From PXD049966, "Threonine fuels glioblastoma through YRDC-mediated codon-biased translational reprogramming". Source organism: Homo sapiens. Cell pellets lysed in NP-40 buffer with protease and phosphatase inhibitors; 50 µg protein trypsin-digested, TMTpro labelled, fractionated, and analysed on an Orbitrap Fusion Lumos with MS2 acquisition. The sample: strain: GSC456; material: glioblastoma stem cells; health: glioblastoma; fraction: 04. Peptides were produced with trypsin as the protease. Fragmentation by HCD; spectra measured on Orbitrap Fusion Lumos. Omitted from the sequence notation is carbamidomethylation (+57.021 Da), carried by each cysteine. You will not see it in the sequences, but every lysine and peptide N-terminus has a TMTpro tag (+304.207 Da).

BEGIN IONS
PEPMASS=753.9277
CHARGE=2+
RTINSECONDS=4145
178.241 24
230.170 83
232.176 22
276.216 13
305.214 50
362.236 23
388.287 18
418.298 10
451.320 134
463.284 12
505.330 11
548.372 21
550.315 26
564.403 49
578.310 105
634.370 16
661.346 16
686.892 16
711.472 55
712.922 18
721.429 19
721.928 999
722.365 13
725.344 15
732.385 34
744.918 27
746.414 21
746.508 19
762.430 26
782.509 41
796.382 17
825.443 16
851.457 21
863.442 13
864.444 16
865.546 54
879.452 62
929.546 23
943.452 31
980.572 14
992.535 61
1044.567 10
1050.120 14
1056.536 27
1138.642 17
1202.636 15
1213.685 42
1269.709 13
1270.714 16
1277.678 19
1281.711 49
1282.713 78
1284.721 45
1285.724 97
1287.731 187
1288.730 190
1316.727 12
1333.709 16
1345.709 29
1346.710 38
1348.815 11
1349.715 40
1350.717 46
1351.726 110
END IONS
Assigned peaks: intact tag = 305.214 | b1 = 362.236 | y1 = 451.320 | b2 = 463.284 | a3 = 550.315 | y2 = 564.403 | b3 = 578.310 | b4-CH4SO = 661.346 | y3 = 711.472 | precursor-CH4SO 2+ = 721.928 | b4 = 725.344 | b5-CH4SO = 732.385 | precursor-H2O 2+ = 744.918 | y4 = 782.509 | b5 = 796.382 | y5-CH4SO = 865.546 | b6-CH4SO = 879.452 | y5 = 929.546 | b6 = 943.452 | y6-CH4SO = 980.572 | b7-CH4SO = 992.535 | y6 = 1044.567 | b7 = 1056.536
Peptide candidates:
1) GTDM(+15.99)AFLK [99%]
Modifications: oxidation on M4; Monoisotopic mass: 1505.8409 Da; Precursor error: -0.0 ppm; Intensity explained: 56%; Source protein: rRNA N(6)-adenosine-methyltransferase METTL5 (METTL5, Q9NRN9); Location: 136-143; Species: Homo sapiens; Order taken from the database: none